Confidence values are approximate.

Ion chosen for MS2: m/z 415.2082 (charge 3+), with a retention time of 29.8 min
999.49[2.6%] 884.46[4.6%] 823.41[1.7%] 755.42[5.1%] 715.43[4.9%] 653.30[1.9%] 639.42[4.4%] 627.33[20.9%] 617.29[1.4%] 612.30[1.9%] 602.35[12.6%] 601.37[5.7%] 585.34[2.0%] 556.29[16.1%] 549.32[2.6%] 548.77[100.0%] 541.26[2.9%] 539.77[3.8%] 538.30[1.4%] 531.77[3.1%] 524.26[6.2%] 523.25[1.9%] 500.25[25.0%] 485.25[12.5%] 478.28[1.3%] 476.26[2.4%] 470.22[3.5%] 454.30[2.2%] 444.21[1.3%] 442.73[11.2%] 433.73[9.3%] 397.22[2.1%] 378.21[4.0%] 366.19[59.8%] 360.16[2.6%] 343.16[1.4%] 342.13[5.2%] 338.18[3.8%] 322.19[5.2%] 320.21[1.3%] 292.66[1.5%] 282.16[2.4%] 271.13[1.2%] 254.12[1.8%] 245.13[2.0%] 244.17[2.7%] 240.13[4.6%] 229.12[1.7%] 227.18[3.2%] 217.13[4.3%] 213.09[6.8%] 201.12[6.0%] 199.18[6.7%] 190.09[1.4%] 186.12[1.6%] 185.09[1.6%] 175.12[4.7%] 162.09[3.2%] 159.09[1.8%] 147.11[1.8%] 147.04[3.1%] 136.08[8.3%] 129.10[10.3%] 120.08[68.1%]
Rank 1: FPDEKAAYFR (0.99)
Modifications: none
Formula: C59H82N14O16
Theoretical neutral mass: 1242.6033 Da
Precursor error: -0.4 ppm
Cleavages seen: 9 of 9
Residues the ladder does not order: none
Annotated peaks: 120.08 F immonium; 136.08 Y immonium; 175.12 y1; 185.09 int PD-CO; 213.09 int PD; 217.13 a2; 245.13 b2; 322.19 y2; 342.13 int PDE; 360.16 b3; 366.19 y9^3; 378.21 y6^2; 433.73 y7-H2O^2; 442.73 y7^2; 444.21 int DEKA; 470.22 int PDEK; 485.25 y3; 500.25 y8^2; 539.77 y9-H2O^2; 541.26 int PDEKA; 548.77 y9^2; 556.29 y4; 612.30 int PDEKAA; 617.29 b5; 627.33 y5; 755.42 y6; 884.46 y7; 999.49 y8

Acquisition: Tandem mass spectra were obtained by HCD. Origin: chemical peptide synthesis.